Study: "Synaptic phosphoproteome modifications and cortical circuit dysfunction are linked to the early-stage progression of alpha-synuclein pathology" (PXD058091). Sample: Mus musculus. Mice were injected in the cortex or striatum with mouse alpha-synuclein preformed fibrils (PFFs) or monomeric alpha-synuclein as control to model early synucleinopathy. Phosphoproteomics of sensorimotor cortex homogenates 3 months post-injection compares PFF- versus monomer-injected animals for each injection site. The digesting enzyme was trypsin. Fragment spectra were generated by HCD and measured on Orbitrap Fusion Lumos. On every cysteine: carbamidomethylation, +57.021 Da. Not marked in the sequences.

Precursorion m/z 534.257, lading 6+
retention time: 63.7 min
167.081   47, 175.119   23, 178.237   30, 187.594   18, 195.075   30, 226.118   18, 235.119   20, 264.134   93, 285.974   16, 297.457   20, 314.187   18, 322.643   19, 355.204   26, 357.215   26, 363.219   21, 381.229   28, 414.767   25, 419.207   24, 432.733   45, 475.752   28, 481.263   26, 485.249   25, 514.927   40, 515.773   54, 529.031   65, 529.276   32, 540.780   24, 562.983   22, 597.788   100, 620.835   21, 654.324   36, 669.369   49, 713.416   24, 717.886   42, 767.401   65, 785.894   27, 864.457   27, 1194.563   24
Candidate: VKEVHDELEDLPS(ph)PPPPLS(ph)PPPTTSPHK
Estimated probability: 90%
Elemental formula: C137H216N34O50P2; Theoretical neutral mass: 3199.4880 Da; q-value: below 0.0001; Source protein: Gephyrin (Gphn, Q8BUV3); Position in protein: 176-203; Protein's organism: Mus musculus; Residues whose order the peaks leave open: V1-E3, V4-E7, E9-D10, P12-S19, P22-S25, P26-K28
Annotated peaks: 226.118 is y4-NH3++ | 235.119 is int(PH) | 357.215 is b3 | 381.229 is y3 | 419.207 is b7++ | 432.733 is y8++ | 475.752 is b8++ | 481.263 is y9++ | 515.773 is y10-H3PO4++ | 597.788 is b10++ | 620.835 is y12-H3PO4++ | 654.324 is b11++ | 669.369 is y13-H3PO4++ | 717.886 is y14-H3PO4++ | 767.401 is y7 | 785.894 is b14-H3PO4++ | 864.457 is y8 | 1194.563 is b10